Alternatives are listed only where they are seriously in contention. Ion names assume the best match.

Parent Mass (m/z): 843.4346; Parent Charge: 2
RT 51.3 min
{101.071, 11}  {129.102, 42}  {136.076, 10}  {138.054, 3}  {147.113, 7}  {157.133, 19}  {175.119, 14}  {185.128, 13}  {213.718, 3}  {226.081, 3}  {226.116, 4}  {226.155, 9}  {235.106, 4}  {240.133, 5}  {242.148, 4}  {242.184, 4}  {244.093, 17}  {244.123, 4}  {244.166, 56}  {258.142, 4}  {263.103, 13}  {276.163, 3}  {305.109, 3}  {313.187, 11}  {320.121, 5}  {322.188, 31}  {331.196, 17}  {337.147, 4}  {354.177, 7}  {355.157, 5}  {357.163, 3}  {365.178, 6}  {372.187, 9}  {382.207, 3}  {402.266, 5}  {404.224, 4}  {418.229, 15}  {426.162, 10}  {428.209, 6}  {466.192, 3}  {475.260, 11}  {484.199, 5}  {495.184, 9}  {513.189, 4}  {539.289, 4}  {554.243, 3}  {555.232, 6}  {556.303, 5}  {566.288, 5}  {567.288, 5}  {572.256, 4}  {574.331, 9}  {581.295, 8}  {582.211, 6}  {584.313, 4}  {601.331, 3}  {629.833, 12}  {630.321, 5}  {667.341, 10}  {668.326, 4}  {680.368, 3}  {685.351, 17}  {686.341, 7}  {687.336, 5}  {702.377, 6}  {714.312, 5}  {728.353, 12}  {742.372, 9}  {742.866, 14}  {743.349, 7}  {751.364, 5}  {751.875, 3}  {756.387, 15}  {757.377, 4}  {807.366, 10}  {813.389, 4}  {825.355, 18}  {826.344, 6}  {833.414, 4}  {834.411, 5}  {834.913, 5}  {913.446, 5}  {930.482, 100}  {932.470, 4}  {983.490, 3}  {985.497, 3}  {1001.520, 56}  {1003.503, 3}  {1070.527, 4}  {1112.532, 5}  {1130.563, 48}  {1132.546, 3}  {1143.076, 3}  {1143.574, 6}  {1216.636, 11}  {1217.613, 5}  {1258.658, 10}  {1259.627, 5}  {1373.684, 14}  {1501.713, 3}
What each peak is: Imm-Q 101.071; a2 157.133; y1 175.119; b2 185.128; int KE-18 240.133; int IQ 242.148; int QD 244.093; int KE 258.142; y2 276.163; b3 313.187; int QDK 372.187; y3 404.224; b4 428.209; y4 475.260; b5-17 539.289; b5 556.303; y5 574.331; y11^2 629.833; b6-18 667.341; b6-17 668.326; b6 685.351; y12^2 687.336; y13-18^2 742.372; y13-17^2 742.866; y13^2 751.364; b7 756.387; prec-17^2 834.913; y8-17 913.446; y8 930.482; y9 1001.520; b10 1112.532; y10 1130.563; y11 1258.658; y12 1373.684
Candidates:
1) AIQDKEAPMQVAQTR	firm
Mods: none | Molecular formula: C70H120N22O24S | Theoretical neutral mass: 1684.8567 Da | Error: -1.2 ppm | Share of listed intensity explained: 49% | Neutral mass: 1684.855 Da | Order not shown by the fragments: A1-I2, P8-Q10

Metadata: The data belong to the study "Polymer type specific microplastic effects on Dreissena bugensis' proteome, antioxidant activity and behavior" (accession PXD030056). The sample was obtained from Dreissena rostriformis bugensis. Conditions of this sample: material: digestive gland. The proteins were cleaved with trypsin. The instrument in this experiment was Q Exactive HF-X.